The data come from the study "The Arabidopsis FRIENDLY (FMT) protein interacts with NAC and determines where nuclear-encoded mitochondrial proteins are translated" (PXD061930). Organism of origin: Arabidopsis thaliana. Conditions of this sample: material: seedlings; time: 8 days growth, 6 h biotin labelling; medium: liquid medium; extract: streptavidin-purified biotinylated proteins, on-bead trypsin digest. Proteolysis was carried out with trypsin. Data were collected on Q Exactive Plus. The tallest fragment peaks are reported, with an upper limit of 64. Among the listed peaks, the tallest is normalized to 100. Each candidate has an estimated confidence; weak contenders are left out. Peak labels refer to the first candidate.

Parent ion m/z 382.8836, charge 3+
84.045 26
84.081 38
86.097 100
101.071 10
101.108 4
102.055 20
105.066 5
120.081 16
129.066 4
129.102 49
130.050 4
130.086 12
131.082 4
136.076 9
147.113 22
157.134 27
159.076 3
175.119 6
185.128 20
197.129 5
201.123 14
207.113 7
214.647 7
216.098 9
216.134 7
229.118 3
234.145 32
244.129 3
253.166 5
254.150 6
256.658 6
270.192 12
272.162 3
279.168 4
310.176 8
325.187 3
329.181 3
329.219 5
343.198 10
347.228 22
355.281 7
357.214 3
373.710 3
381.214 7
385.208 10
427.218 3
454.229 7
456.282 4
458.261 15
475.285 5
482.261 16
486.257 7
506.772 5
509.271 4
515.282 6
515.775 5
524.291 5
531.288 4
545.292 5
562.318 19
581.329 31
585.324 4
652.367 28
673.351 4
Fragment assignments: 84.045 immonium E-H2O; 84.081 immonium K-NH3; 86.097 immonium L/I; 101.071 immonium Q; 101.108 immonium K; 102.055 immonium E; 129.102 y1-H2O+; 130.086 y1-NH3+; 147.113 y1+; 216.134 y2-H2O+; 234.145 y2+; 325.187 b3-H2O+; 329.181 int SQL; 329.219 y3-H2O+; 343.198 b3+; 347.228 y3+; 357.214 int KDL; 456.282 b4+; 458.261 y4-NH3+; 475.285 y4+; 486.257 int KDLE; 515.282 y9-H2O++; 515.775 y9-NH3++; 524.291 y9++; 545.292 y5-NH3+; 562.318 y5+; 585.324 b5+; 673.351 y6-H2O+
Shortlist:
  VKDLESQLSK, confident, 99%
Mass error: -0.2 ppm
Stretches of unproven order: K2-D3